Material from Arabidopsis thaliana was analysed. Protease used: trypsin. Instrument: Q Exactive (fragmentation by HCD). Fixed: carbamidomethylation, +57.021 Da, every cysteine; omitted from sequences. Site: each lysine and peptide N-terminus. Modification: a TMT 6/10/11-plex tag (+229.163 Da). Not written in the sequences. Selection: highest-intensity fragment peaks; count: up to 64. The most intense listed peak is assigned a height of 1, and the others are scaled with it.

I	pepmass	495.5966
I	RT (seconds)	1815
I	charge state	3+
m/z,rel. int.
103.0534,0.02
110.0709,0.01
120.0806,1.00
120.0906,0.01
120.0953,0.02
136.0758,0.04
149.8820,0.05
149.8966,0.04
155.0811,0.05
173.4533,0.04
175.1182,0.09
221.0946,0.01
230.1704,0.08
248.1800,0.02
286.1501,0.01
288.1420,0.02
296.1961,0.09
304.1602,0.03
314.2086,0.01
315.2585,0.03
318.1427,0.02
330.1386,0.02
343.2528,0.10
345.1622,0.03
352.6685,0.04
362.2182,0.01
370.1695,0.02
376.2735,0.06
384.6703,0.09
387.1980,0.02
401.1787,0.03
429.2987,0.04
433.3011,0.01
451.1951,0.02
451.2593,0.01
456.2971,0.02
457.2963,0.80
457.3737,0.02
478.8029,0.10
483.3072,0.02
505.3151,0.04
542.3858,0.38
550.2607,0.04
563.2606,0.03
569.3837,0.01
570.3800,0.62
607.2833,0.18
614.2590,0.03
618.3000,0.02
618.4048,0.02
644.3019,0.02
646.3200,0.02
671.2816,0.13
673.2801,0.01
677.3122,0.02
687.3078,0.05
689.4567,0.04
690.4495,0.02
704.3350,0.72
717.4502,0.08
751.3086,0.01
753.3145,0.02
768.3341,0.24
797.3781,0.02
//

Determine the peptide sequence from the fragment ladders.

The neutral mass calculated from the precursor m/z 495.5966 and charge 3+ is 1483.768 Da.

The y ions, taken from the C-terminus, build up from water plus a proton (19.018):
y1 175.1182: +156.1004 = R
y2 304.1602: +129.0420 = E
y3 451.1951: +147.0349 = M(+15.99)
y4 614.2590: +163.0639 = Y
y5 671.2816: +57.0226 = G
y6 768.3341: +97.0525 = P
MH+ minus the last y ion: 716.44 = an unread stretch

Series: b; read from: N-terminus; start: a proton (1.007):
b1 343.2528: +342.2455 = L/I with the terminal +229.16
b2 457.2963: +114.0435 = N
b3 570.3800: +113.0837 = L/I
b4 717.4502: +147.0702 = F

LNLFPGYM[Oxidation]ER is the matched peptide, and its calculated mass is 1483.770 Da. The mass differences alone cannot distinguish L from I.

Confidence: 0.99
What each peak is: 175.1182 [y1 +R] | 304.1602 [y2 +E] | 451.1951 [y3 +M[Oxidation]] | 614.2590 [y4 +Y] | 671.2816 [y5 +G] | 768.3341 [y6 +P] | 384.6703 [y6++] | 343.2528 [b1 +L] | 457.2963 [b2 +N] | 570.3800 [b3 +L] | 717.4502 [b4 +F] | 286.1501 [y2-H2O] | 387.1980 [y3-CH4SO] | 550.2607 [y4-CH4SO] | 607.2833 [y5-CH4SO] | 704.3350 [y6-CH4SO] | 751.3086 [y6-NH3] | 352.6685 [y6-CH4SO++] | 563.2606 [y9-NH3++] | 315.2585 [a1] | 429.2987 [a2] | 542.3858 [a3] | 689.4567 [a4] | 155.0811 [PG internal] | 318.1427 [PGY internal] | 120.0806 [imm(F)] | 136.0758 [imm(Y)] | 230.1704 [tag ion]